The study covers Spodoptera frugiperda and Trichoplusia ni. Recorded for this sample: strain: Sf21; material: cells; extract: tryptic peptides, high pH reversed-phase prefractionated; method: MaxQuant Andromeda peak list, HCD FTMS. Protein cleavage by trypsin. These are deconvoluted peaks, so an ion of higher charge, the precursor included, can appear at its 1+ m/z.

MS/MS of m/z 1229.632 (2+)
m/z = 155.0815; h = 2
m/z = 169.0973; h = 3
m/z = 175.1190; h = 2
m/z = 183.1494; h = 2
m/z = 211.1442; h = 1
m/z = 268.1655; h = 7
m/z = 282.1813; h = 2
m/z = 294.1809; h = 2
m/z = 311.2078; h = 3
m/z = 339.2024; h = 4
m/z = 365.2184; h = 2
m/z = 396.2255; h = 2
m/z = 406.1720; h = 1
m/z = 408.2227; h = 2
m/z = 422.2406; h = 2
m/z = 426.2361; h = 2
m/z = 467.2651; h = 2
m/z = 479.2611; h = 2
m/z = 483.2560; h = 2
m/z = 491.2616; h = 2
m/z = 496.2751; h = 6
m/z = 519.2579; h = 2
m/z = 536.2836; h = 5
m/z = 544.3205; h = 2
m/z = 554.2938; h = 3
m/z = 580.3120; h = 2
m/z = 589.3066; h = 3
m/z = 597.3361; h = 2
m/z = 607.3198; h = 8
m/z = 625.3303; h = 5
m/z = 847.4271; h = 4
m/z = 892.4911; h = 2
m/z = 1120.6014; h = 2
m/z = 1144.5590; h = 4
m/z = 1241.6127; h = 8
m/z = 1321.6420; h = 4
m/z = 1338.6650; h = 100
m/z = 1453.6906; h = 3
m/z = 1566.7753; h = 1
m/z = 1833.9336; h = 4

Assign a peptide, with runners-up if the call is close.
GPLASAGAPAVIDPPPAESSEQQLR
ID confidence: almost certain, 99%
Other candidates: nothing close

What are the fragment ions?
175.1190 = y(1)+ | 544.3205 = y(4)+ | 847.4271 = y(7)+ | 1144.5590 = y(10)+ | 1241.6127 = y(11)+ | 1338.6650 = y(12)+ | 1453.6906 = y(13)+ | 1566.7753 = y(14)+ | 1833.9336 = y(17)+ | 155.0815 = b(2)+ | 268.1655 = b(3)+ | 339.2024 = b(4)+ | 426.2361 = b(5)+ | 554.2938 = b(7)+ | 625.3303 = b(8)+ | 892.4911 = b(11)+ | 1120.6014 = b(13)+ | 1321.6420 = y(12)-NH3+ | 408.2227 = b(5)-H2O+ | 479.2611 = b(6)-H2O+ | 536.2836 = b(7)-H2O+ | 607.3198 = b(8)-H2O+ | 311.2078 = a(4)+ | 597.3361 = a(8)+ | 169.0973 = AP internal | 183.1494 = PL-CO internal | 211.1442 = PL internal | 282.1813 = PLA internal | 496.2751 = PAVID internal

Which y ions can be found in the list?
y1, y4, y7, y10, y11, y12, y13, y14 and y17.

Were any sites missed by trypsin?
None were missed.

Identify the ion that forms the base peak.
Ion y(12)+ is the peak at m/z 1338.6650: the last 12 residues (PPPAESSEQQLR), charge 1+.

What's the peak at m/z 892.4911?
Assignment for m/z 892.4911: b(11)+, i.e. the first 11 residues (GPLASAGAPAV), charge 1+.